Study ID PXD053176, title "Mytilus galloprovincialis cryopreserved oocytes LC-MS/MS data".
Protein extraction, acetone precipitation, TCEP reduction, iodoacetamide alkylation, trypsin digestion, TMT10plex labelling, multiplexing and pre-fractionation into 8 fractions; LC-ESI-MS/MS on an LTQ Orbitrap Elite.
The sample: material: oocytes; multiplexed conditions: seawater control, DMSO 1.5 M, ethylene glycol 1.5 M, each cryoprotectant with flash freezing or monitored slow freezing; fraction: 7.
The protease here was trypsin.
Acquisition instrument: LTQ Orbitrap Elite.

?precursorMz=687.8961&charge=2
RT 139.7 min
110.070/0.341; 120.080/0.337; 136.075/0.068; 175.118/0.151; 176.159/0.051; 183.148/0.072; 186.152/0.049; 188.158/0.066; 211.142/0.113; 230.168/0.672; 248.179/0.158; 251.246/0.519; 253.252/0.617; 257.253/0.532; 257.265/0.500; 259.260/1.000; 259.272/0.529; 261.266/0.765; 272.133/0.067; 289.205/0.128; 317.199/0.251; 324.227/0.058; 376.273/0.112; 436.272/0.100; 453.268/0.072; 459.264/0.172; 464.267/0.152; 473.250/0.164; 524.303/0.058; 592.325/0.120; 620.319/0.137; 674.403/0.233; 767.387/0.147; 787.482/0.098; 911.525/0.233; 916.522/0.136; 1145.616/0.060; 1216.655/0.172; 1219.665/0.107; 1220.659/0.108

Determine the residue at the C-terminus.
The residue is arginine (R).

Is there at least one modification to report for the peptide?
Yes. Reportable: a TMT 6/10/11-plex tag on the N-terminus.

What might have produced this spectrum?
{"(tmt)-SFPLLEAVNR": "almost certain"}

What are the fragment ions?
230.168 is intact tag | 120.080 is imm. F | 317.199 is b1 | 674.403 is b4 | 911.525 is y8 | 459.264 is y4 | 464.267 is b2 | 175.118 is y1 | 916.522 is b6 | 289.205 is a1 | 436.272 is a2 | 787.482 is b5 | 453.268 is PLLE internal | 272.133 is y2-NH3 | 524.303 is PLLEA internal | 324.227 is PLL internal

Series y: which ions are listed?
y1, y4 and y8.

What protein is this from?
Leucyl aminopeptidase (MGAL_10B063438, A0A8B6EFR5), residues 225 to 234 (not unique: other genes encoding it, 1).

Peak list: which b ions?
b1, b2, b4, b5 and b6.

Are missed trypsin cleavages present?
No.